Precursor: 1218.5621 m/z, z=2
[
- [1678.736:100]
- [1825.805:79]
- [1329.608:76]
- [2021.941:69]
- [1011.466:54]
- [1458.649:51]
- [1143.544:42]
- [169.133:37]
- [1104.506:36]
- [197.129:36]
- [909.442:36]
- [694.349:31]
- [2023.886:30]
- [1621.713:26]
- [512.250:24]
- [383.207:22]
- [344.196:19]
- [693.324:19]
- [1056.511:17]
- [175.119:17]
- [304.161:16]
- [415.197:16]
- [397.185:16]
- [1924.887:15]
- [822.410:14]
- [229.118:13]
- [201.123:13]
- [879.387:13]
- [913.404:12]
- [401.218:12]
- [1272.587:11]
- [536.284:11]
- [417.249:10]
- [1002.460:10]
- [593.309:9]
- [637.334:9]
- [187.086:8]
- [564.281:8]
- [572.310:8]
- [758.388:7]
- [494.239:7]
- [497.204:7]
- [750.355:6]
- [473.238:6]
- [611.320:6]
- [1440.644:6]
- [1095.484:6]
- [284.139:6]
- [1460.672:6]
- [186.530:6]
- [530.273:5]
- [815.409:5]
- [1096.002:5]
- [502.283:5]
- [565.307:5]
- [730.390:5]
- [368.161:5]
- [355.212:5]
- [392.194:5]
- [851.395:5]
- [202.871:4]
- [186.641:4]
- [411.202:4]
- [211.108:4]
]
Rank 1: EVWPVFGYEGESFSQGGYIER
Est. probability: 0.99
Matched intensity: 89%
Protein match: Twin-arginine translocation pathway signal (Pden_4709, A1BB76)
Order not shown by the fragments: E1-V2, G17-Y18
Annotated peaks: {"169.13": "int PV-CO", "175.12": "y1+", "197.13": "int PV", "201.12": "a2+", "211.11": "b2-H2O+", "229.12": "b2+", "284.14": "int WP", "304.16": "y2+", "344.20": "int PVF", "368.16": "int FGY", "383.21": "int VWP", "397.19": "b3-H2O+", "401.22": "int PVFG", "415.20": "b3+", "417.25": "y3+", "494.24": "b4-H2O+", "497.20": "int FGYE", "512.25": "b4+", "530.27": "int WPVF", "564.28": "int PVFGY", "593.31": "b5-H2O+", "611.32": "b5+", "637.33": "y5+", "693.32": "int PVFGYE", "694.35": "y6+", "730.39": "a6+", "758.39": "b6+", "815.41": "b7+", "822.41": "y7+", "909.44": "y8+", "913.40": "y16++", "1002.46": "y18-H2O++", "1011.47": "y18++", "1056.51": "y9+", "1096.00": "y19-NH3++", "1104.51": "y19++", "1143.54": "y10+", "1272.59": "y11+", "1329.61": "y12+", "1440.64": "y13-H2O+", "1458.65": "y13+", "1621.71": "y14+", "1678.74": "y15+", "1825.81": "y16+", "1924.89": "y17+", "2021.94": "y18+"}

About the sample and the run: Taxon: Paracoccus denitrificans SD1. Conditions of this sample: material: cells. Proteins were cut into peptides with trypsin. Instrument and fragmentation method: Orbitrap Exploris 480, HCD.